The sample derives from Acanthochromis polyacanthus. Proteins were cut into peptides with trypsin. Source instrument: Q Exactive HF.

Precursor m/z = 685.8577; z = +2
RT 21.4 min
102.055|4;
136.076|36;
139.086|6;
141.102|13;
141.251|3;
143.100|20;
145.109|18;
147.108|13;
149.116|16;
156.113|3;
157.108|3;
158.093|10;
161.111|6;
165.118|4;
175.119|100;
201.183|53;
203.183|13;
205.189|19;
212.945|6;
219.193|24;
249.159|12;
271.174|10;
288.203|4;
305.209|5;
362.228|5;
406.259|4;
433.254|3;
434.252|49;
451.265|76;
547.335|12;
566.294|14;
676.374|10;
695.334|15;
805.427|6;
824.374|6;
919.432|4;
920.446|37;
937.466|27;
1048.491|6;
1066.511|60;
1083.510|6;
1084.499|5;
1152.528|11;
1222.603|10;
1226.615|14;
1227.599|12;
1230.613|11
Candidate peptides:
- [+304.2054]-ELEEDYIR, 0.99
Elemental formula: C53[13C]7H95N14[15N]O21 | Calculated mass: 1369.7032 Da | Error: -1.7 ppm | Matched intensity: 54% | Bonds covered: 7 of 7 | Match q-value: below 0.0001 | Residues the ladder does not order: none
Peak assignments: E immonium = 102.06; Y immonium = 136.08; y1-H2O = 157.11; y1-NH3 = 158.09; y1 = 175.12; y2-NH3 = 271.17; y2 = 288.20; cleaved tag = 305.21; a1 = 406.26; y3-H2O = 433.25; b1 = 434.25; y3 = 451.27; b2 = 547.34; y4 = 566.29; b3 = 676.37; y5 = 695.33; b4 = 805.43; y6 = 824.37; b5 = 920.45; y7 = 937.47; b6 = 1083.51